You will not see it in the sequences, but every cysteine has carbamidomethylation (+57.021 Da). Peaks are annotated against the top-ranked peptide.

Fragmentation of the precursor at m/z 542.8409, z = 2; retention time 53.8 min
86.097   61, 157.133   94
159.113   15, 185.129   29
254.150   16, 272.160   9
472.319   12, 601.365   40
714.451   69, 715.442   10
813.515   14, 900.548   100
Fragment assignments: 472.319: y4; 601.365: y5; 714.451: y6; 813.515: y7; 900.548: y8; 185.129: b2; 272.160: b3; 254.150: b3-18; 157.133: a2; 86.097: imm. L/I
Ranked matches:
1) AISVLELLAR [0.99]
PTMs: none; Elemental formula: C49H89N13O14; Monoisotopic mass: 1083.6652 Da; Matched intensity: 95%; Bonds covered: 5 of 9; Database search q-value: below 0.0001; Measured neutral mass: 1083.667 Da; Order not shown by the fragments: A1-I2, L7-R10

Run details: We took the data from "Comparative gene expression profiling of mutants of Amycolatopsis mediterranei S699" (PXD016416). This sample is of Amycolatopsis mediterranei S699 origin. The sample: material: cells. Peptides were produced with trypsin as the protease. Acquisition was done on Q Exactive.